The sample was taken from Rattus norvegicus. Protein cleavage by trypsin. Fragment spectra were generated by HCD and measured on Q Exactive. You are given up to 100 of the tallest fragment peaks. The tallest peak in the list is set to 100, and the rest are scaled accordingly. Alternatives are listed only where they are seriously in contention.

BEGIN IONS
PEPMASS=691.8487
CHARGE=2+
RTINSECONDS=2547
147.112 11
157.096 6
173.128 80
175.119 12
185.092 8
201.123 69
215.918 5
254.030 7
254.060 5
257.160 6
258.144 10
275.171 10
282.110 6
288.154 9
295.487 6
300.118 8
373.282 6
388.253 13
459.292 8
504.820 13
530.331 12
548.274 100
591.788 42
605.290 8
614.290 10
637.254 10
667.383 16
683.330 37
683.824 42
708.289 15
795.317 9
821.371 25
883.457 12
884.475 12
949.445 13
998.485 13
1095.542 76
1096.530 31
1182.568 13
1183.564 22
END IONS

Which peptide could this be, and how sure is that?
{"SLSPDSEHAALQK": 0.99}

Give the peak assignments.
y10++ at 548.27 | a2+ at 173.13 | y10+ at 1095.54 | b2+ at 201.12 | y11++ at 591.79 | precursor-NH3++ at 683.33 | y6+ at 667.38 | y9+ at 998.49 | y3+ at 388.25 | y11+ at 1182.57 | y8+ at 883.46 | y5+ at 530.33 | y1+ at 147.11 | y2+ at 275.17 | internal-PDSEHA at 637.25 | y2-NH3+ at 258.14 | b3+ at 288.15 | y4+ at 459.29 | internal-SP at 185.09 | internal-SPD at 300.12 | y2-H2O+ at 257.16 | internal-SP-CO at 157.10

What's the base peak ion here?
The ion y10++ accounts for m/z 548.274: the last 10 residues (PDSEHAALQK), charge 2+.